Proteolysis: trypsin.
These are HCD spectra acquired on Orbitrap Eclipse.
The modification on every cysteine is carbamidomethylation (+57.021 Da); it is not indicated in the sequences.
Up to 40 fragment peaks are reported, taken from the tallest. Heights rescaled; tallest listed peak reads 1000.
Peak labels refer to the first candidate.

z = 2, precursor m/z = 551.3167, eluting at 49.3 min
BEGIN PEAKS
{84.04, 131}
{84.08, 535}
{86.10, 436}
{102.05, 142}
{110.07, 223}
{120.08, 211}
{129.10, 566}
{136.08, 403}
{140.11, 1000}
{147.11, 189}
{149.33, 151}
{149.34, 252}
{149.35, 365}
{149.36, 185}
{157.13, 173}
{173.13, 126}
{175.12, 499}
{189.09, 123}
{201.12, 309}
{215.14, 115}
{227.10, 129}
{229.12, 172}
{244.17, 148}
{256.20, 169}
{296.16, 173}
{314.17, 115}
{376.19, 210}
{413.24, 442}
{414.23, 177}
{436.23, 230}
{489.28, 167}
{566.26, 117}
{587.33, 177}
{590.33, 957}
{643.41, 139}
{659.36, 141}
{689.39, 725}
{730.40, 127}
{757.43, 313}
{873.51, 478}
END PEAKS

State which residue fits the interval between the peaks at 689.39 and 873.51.
Gap: 184.12 | Match: lysine (K) with propionylation | Residue mass: 184.12

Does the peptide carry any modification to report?
Yes. Modification list: propionylation on K3.

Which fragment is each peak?
175.12 -> y1 | 376.19 -> y3 | 489.28 -> y4 | 590.33 -> y5 | 689.39 -> y6 | 873.51 -> y7 | 229.12 -> b2 | 413.24 -> b3 | 201.12 -> a2 | 84.04 -> E-H2O immonium | 86.10 -> L/I immonium | 102.05 -> E immonium

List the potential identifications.
VEK[Propionyl]VTISNR, 90%

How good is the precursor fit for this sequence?
Calculation gives m/z 551.3168, hence an error of -0.1 ppm.

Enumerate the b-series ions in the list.
b2 and b3.

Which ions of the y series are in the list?
y1, y3, y4, y5, y6 and y7.